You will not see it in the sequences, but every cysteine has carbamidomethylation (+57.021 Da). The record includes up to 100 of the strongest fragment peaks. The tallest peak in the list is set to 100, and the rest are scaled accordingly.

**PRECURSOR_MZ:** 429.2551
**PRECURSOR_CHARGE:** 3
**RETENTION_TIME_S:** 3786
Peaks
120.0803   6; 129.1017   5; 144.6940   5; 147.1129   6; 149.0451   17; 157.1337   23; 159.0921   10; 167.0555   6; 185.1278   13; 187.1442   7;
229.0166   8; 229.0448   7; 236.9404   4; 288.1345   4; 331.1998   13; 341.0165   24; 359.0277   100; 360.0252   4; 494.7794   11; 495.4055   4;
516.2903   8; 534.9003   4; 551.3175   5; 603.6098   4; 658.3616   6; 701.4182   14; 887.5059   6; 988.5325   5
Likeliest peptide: LALTWEKLPSK [0.99]
Error: -0.5 ppm
Share of listed intensity explained: 34%
Bonds covered: 6 of 10
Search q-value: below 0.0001
Species: Homo sapiens
Neutral mass: 1284.743 Da
Identified fragments: 157.1337 a2, 701.4182 y6, 331.1998 y3, 185.1278 b2, 494.7794 y8^2, 159.0921 imm. W, 887.5059 y7, 147.1129 y1, 988.5325 y8, 129.1017 y1-18, 551.3175 y9^2

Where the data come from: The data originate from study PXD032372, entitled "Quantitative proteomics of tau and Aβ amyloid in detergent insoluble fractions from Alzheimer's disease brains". The sample derives from Homo sapiens. Experimental condition: material: frontal cortex; clinical group: Alzheimer's disease. Digestion: trypsin. MS instrument: Orbitrap Eclipse | fragmentation: HCD.